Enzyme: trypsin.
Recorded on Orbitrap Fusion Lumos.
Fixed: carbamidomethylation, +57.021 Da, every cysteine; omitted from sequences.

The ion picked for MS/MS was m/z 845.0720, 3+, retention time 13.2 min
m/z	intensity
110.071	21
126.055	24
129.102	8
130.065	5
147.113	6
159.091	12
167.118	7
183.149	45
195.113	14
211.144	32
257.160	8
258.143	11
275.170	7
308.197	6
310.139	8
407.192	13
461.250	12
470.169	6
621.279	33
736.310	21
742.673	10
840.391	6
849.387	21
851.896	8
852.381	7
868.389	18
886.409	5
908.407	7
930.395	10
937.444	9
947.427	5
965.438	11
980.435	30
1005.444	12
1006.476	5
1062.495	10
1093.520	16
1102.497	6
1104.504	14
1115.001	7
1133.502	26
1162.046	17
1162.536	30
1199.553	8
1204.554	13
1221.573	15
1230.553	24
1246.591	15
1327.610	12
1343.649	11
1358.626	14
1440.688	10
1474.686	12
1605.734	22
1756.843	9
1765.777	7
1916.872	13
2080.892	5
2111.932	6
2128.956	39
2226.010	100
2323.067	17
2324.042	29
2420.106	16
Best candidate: LPPPPDCPTSLHQLMLDCWQK [secure, 99%]
PTMs: only the fixed ones
Molecular formula: C112H173N29O32S3
Calculated monoisotopic mass: 2532.1964 Da
Precursor mass error: -0.9 ppm
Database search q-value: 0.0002
Fragment ions: {"immonium H": 110.071, "y1-H2O": 129.102, "y1": 147.113, "immonium W": 159.091, "PP-CO internal": 167.118, "a2": 183.149, "PP internal": 195.113, "b2": 211.144, "y2-H2O": 257.160, "y2-NH3": 258.143, "y2": 275.170, "b3": 308.197, "PPD internal": 310.139, "PPPD internal": 407.192, "y3": 461.250, "PPDC internal": 470.169, "y4": 621.279, "y5": 736.310, "y18^3+": 742.673, "y6": 849.387, "y7": 980.435, "b10": 1062.495, "y8": 1093.520, "y18-H2O^2+": 1104.504, "y19^2+": 1162.046, "y9-NH3": 1204.554, "y9": 1221.573, "y10": 1358.626, "b13": 1440.688, "y14": 1756.843, "y15": 1916.872, "y17-NH3": 2111.932, "y17": 2128.956, "y18": 2226.010, "y19": 2323.067, "y20": 2420.106}